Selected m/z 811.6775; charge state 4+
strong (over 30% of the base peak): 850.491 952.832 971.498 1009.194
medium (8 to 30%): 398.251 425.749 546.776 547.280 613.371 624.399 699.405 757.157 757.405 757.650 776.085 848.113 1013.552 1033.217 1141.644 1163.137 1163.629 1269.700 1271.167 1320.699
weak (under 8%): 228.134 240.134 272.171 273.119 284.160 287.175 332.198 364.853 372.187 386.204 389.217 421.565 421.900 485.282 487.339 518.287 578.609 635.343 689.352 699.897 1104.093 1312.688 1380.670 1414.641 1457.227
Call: FAIGSQVSEHSIVQDFTKQKYPEHAIRK
Estimated probability: 0.99
Not ruled out: none
Modifications: none | Elemental formula: C146H227N41O43 | Monoisotopic mass: 3242.6836 Da | Precursor mass error: -0.8 ppm | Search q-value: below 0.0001 | Protein match: DNA replication licensing factor MCM5 (Mcm5, P49718) | Position in protein: 683-710 | Protein's organism: Mus musculus | Order not fixed by the main ion series: F1-A2, S5-Q6, S8-E9, H10-T17, P22-E23, A25-R27
Assignments:
971.498	y25+++
1009.194	y26+++
850.491	y7
1033.217	b27+++
1013.552	y8
757.405	y26++++ M+1
1271.167	y21++
1163.629	y19++ M+1
757.650	y26++++ M+2
1141.644	y9
1163.137	y19++
757.157	y26++++
624.399	y5
1269.700	y10
1320.699	y22++
425.749	y7++
699.405	y11++
273.119	int. GSQ
332.198	b3
372.187	int. GSQV
487.339	y4
386.204	int. IGSQ
389.217	b4
228.134	int. QV

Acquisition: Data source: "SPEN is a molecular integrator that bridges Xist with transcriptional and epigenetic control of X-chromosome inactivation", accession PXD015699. Sample organism: Mus musculus. Sample details: material: nuclear extract; extract: GFP-trap immunoprecipitate. Proteins were proteolysed with trypsin. Recorded with HCD fragmentation (instrument: Q Exactive HF-X).